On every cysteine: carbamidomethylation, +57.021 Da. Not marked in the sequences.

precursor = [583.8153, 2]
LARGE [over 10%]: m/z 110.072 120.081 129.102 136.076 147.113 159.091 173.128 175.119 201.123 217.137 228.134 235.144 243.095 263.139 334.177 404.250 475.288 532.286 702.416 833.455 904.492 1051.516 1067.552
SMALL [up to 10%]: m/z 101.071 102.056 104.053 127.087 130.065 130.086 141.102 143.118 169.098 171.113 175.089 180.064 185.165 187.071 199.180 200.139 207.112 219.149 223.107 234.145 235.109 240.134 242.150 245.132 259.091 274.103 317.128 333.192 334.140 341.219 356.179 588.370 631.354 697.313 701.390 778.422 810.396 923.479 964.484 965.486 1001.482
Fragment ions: 147.113 (y1); 234.145 (y2); 404.250 (y4); 475.288 (y5); 588.370 (y6); 702.416 (y7); 833.455 (y8); 904.492 (y9); 1067.552 (y10); 263.139 (b2); 334.177 (b3); 129.102 (y1-H2O); 130.086 (y1-NH3); 245.132 (b2-H2O); 235.144 (a2); 143.118 (int(GL-CO)); 171.113 (int(GL)); 173.128 (int(LS-CO)); 200.139 (int(NI-CO)); 201.123 (int(LS)); 207.112 (int(YA-CO)); 228.134 (int(NI)); 235.109 (int(YA)); 242.150 (int(IAG)); 317.128 (int(AMN)); 104.053 (imm M); 136.076 (imm Y)
Best candidate: VYAMNIAGLSK (firm)
Chemical formula: C52H87N13O15S; Monoisotopic mass: 1165.6165 Da; Matched intensity: 66%; Backbone bonds with an ion: 9 of 10; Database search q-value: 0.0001; Protein's organism: Danio rerio; Neutral mass: 1165.616 Da

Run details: The sample was prepared from Danio rerio. The sample: material: larval heads. Protease: trypsin. Recorded on Q Exactive. Fragments with a clear isotope pattern were recalculated as singly charged ions.